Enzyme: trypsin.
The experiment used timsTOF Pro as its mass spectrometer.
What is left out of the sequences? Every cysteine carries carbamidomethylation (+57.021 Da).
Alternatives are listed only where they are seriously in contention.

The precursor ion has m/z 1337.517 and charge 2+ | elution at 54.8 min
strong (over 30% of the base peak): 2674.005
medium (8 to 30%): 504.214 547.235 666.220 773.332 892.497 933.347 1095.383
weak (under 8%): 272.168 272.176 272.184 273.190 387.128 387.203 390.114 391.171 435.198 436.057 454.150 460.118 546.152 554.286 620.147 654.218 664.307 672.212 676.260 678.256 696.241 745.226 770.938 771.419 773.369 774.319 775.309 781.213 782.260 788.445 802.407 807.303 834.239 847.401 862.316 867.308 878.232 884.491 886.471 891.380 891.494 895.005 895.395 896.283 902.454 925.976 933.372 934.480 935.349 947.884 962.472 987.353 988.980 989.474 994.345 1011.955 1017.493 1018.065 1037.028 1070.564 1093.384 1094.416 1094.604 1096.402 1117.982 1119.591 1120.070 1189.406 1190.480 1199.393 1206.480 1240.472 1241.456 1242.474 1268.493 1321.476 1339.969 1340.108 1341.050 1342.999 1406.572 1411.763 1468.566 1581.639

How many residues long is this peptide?
21 amino acid residues.

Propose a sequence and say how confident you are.
MVCDCENPTVDLFCCPECDPR 0.99

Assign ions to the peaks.
y2 (272.168), y3 (387.203), y4 (547.235), y5 (676.260), y6 (773.332), y12-H2O(2+) (775.309), y7 (933.347), y8 (1093.384), b10 (1206.480), y9 (1240.472), b11 (1321.476), y11 (1468.566), b13 (1581.639), precursor (2674.005)

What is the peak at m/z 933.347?
The ion y7 gives the peak at m/z 933.347; it corresponds to the last 7 residues (CPECDPR), charge 1+.

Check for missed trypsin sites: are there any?
No site was missed.

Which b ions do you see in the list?
b10, b11 and b13.

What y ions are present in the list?
y2, y3, y4, y5, y6, y7, y8, y9 and y11.